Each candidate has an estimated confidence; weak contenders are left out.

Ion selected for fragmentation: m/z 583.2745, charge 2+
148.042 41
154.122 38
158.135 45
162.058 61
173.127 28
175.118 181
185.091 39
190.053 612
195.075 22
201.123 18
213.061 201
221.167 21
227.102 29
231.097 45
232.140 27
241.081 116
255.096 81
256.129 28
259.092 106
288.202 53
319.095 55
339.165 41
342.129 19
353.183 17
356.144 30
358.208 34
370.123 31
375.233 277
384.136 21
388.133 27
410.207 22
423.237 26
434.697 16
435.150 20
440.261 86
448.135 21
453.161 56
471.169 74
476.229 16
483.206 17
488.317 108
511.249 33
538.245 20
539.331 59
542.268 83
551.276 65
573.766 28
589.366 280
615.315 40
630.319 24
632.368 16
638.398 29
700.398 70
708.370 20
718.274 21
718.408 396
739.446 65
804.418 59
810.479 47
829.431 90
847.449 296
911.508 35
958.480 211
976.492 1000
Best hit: (+42.01)-M(+15.99)EEETISIR (99%)
Mods: acetylation on the N-terminus and oxidation on M1; Chemical formula: C47H80N12O20S; Calculated monoisotopic mass: 1164.5333 Da; Precursor mass error: +1.0 ppm; Stretches of unproven order: none
Peak assignments:
ion	m/z
y1 +R	175.118
y2 +I	288.202
y3 +S	375.233
y4 +I	488.317
y5 +T	589.366
y6 +E	718.408
y7 +E	847.449
y8 +E	976.492
b1 +(+42.01)-M(+15.99)	190.053
b2 +E	319.095
b3 +E	448.135
y3-NH3	358.208
y6-H2O	700.398
y7-H2O	829.431
y8-H2O	958.480
b2-CH4SO	255.096
b3-CH4SO	384.136
a1	162.058
parent-CH4SO++	551.276
internal IS-CO	173.127
internal IS	201.123
internal ET	231.097
internal EE-H2O	241.081
internal EE	259.092
internal EEE-H2O	370.123
internal EEE	388.133

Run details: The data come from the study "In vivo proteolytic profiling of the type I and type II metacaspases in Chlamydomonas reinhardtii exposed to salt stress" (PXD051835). organism=Chlamydomonas reinhardtii. The protease used was trypsin. The instrument in this experiment was Q Exactive HF.